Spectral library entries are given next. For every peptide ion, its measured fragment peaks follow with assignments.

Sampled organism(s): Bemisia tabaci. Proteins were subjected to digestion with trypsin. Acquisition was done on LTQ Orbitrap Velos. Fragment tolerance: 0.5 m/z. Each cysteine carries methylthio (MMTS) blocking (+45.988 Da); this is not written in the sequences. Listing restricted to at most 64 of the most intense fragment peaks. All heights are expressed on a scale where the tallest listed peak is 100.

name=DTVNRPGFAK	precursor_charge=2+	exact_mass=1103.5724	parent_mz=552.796
- (189.17 3)
- (199.01 2) (b2-18)
- (217.12 3) (b2)
- (218.16 4) (y2)
- (298.19 3) (b3-18)
- (298.82 2)
- (365.61 2)
- (373.50 3)
- (395.68 7)
- (422.26 2) (y4)
- (431.02 2)
- (436.57 3)
- (438.57 3)
- (444.97 27) (y8^2)
- (466.65 5)
- (471.10 6)
- (472.17 2)
- (473.47 3)
- (479.80 4)
- (486.24 3)
- (487.02 2)
- (491.59 2)
- (495.51 100) (y9^2)
- (500.20 3)
- (501.21 7) (y5-18)
- (519.31 26) (y5)
- (520.31 8) (y5 M+1)
- (521.52 2)
- (522.45 4)
- (530.60 5)
- (531.48 4)
- (534.35 6)
- (535.39 8)
- (536.39 2)
- (539.83 3)
- (540.95 3)
- (543.05 8)
- (544.02 67) (p-18^2)
- (544.74 11) (p-17^2)
- (568.35 3)
- (586.29 24) (b5)
- (587.30 4) (b5 M+1)
- (675.39 8) (y6)
- (676.46 3) (y6 M+1)
- (722.49 2)
- (740.41 3) (b7)
- (742.36 3)
- (771.48 3)
- (772.38 8) (y7-17)
- (773.37 3) (y7-17 M+1)
- (789.39 25) (y7)
- (790.39 11) (y7 M+1)
- (843.48 3)
- (870.41 2)
- (871.39 2)
- (887.37 15) (b8)
- (888.40 14)
- (889.45 4)
- (930.40 2) (a9)
- (941.35 2) (b9-17)
- (958.33 26) (b9)
- (959.31 12) (b9 M+1)
- (976.37 7)
- (977.36 4)
Est. probability: 99%

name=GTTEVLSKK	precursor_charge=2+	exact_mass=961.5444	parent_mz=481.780
- (147.14 3) (y1)
- (216.28 3)
- (224.12 4)
- (231.19 3)
- (242.23 5)
- (246.28 2)
- (275.33 2) (y2)
- (329.36 2)
- (344.58 2)
- (353.62 5)
- (362.56 12)
- (371.40 5)
- (385.22 7)
- (389.29 5) (b4)
- (394.16 25)
- (403.11 44) (y7^2)
- (417.48 2)
- (424.49 4)
- (428.54 3)
- (434.53 2)
- (435.71 3)
- (442.26 6)
- (443.14 5)
- (444.61 2)
- (450.84 7)
- (451.46 3)
- (452.42 6)
- (453.55 10) (y8^2)
- (455.17 12)
- (455.96 3)
- (457.44 7)
- (458.44 3)
- (459.75 5)
- (460.43 5)
- (464.00 82)
- (464.93 6)
- (466.12 3)
- (466.93 2)
- (469.28 3)
- (470.27 6) (b5-18)
- (472.64 100) (p-18^2)
- (473.36 37)
- (475.46 17) (y4)
- (556.41 4) (y5-18)
- (565.33 4)
- (573.34 2) (a6)
- (574.38 28) (y5)
- (575.33 7) (y5 M+1)
- (576.30 2)
- (583.28 6) (b6-18)
- (600.28 4)
- (601.33 4) (b6)
- (652.33 2)
- (670.33 4) (b7-18)
- (677.37 3)
- (685.38 4)
- (688.35 3) (b7)
- (703.45 20) (y6)
- (704.42 7) (y6 M+1)
- (804.48 18) (y7)
- (805.46 10) (y7 M+1)
- (816.42 3) (b8)
- (834.42 6)
- (835.45 2)
Est. probability: 99%

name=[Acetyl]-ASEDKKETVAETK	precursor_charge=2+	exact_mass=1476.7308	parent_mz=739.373
- (230.14 3) (y2-18)
- (248.30 9) (y2)
- (332.38 6)
- (359.45 5)
- (377.50 3)
- (448.35 10) (y4)
- (508.60 6)
- (517.41 36) (y9^2)
- (547.26 6) (y5)
- (548.40 3)
- (566.01 4)
- (574.91 15) (y10^2)
- (584.18 3)
- (586.37 2)
- (599.18 2)
- (600.79 3)
- (609.73 2)
- (615.83 5)
- (630.16 4)
- (639.55 4)
- (648.40 17) (y6)
- (649.30 3) (y6 M+1)
- (656.26 2)
- (657.38 11) (b12-18^2)
- (665.16 4)
- (666.13 9)
- (666.83 3)
- (673.97 4)
- (675.39 19)
- (682.99 23) (y12^2)
- (701.36 10) (b6)
- (702.26 3) (b6 M+1)
- (708.55 3)
- (717.60 4)
- (721.63 20)
- (730.53 100) (p-18^2)
- (731.43 3)
- (759.34 6) (y7-18)
- (777.34 21) (y7)
- (778.36 8) (y7 M+1)
- (786.44 4)
- (812.41 5) (b7-18)
- (830.36 8) (b7)
- (887.44 6) (y8-18)
- (901.41 3)
- (905.37 34) (y8)
- (906.37 14) (y8 M+1)
- (913.35 2) (b8-18)
- (931.42 4) (b8)
- (1002.38 3)
- (1012.39 6) (b9-18)
- (1030.40 14) (b9)
- (1031.45 6) (b9 M+1)
- (1033.45 6) (y9)
- (1034.43 4) (y9 M+1)
- (1101.40 10) (b10)
- (1102.42 4) (b10 M+1)
- (1117.40 2)
- (1148.43 6) (y10)
- (1149.52 2) (y10 M+1)
- (1212.39 7) (b11-18)
- (1230.42 23) (b11)
- (1231.49 11) (b11 M+1)
- (1331.63 2) (b12)
Est. probability: 99%

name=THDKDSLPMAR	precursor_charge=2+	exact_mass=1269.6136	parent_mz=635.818
- (195.10 7)
- (226.16 4)
- (239.16 27) (b2)
- (244.23 5)
- (246.18 5) (y2)
- (305.30 4)
- (336.42 6)
- (354.43 23)
- (376.30 26)
- (390.47 6)
- (391.47 22)
- (392.48 5)
- (461.22 9)
- (472.44 4)
- (474.34 41) (y4)
- (475.38 8) (y4 M+1)
- (482.44 12) (b4)
- (489.28 11)
- (490.29 5)
- (502.26 10)
- (503.23 5)
- (516.90 10) (y9^2)
- (520.23 61)
- (521.23 15)
- (532.52 6)
- (554.43 40)
- (565.35 7)
- (570.36 4) (y5-17)
- (571.29 100)
- (572.30 27)
- (579.22 14) (b5-18)
- (585.44 33) (y10^2)
- (586.72 5)
- (587.38 15) (y5)
- (588.31 7) (y5 M+1)
- (590.42 5)
- (591.50 5)
- (593.14 4)
- (596.34 19)
- (597.25 14)
- (600.31 8)
- (604.65 6)
- (605.44 8)
- (609.41 40)
- (613.81 27)
- (617.29 50)
- (618.26 47)
- (619.27 8)
- (626.90 61) (p-18^2)
- (674.35 50) (y6)
- (675.34 16) (y6 M+1)
- (779.28 8) (b7-18)
- (780.42 4)
- (789.36 51) (y7)
- (790.42 18) (y7 M+1)
- (797.32 20) (b7)
- (798.34 6) (b7 M+1)
- (904.41 10)
- (905.41 7)
- (917.38 44) (y8)
- (918.39 16) (y8 M+1)
- (1032.35 73) (y9)
- (1033.35 31) (y9 M+1)
- (1096.31 5) (b10)
Est. probability: 90%

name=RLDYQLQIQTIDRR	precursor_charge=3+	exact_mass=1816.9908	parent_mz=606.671
- (314.50 4)
- (331.52 7)
- (368.60 5)
- (385.52 25)
- (386.64 8)
- (395.38 7)
- (516.12 5)
- (540.08 6)
- (542.29 6) (y4-17)
- (548.90 42) (b13^3)
- (549.59 16)
- (565.53 7)
- (566.41 43)
- (569.24 6)
- (570.86 24) (b9-18^2)
- (575.10 4)
- (583.53 7)
- (586.64 6)
- (587.37 11)
- (590.32 5)
- (592.30 18)
- (593.09 4)
- (595.09 13)
- (595.78 8)
- (598.08 20)
- (600.74 15) (p-18^3)
- (636.58 6)
- (638.02 11)
- (643.43 8)
- (661.53 22)
- (676.43 21) (b5)
- (677.34 6) (b5 M+1)
- (699.28 9)
- (701.47 4)
- (708.75 5)
- (717.58 100) (y11^2)
- (718.38 10)
- (731.60 50)
- (732.32 35)
- (760.74 28)
- (766.42 5)
- (771.39 6)
- (772.37 6) (b6-17)
- (775.13 16) (y12^2)
- (775.89 4)
- (789.38 13) (b6)
- (790.09 4)
- (795.32 14)
- (809.49 10)
- (814.30 6)
- (822.64 29) (b13^2 or y13-18^2)
- (823.49 9)
- (831.60 31) (y13^2)
- (832.48 15)
- (880.12 19)
- (881.14 7)
- (884.53 4) (y7-17)
- (917.43 13) (b7)
- (918.43 5) (b7 M+1)
- (1030.54 4) (b8)
- (1470.52 7)
- (1487.58 40) (b12)
- (1488.53 27) (b12 M+1)
- (1489.59 16)
Est. probability: 99%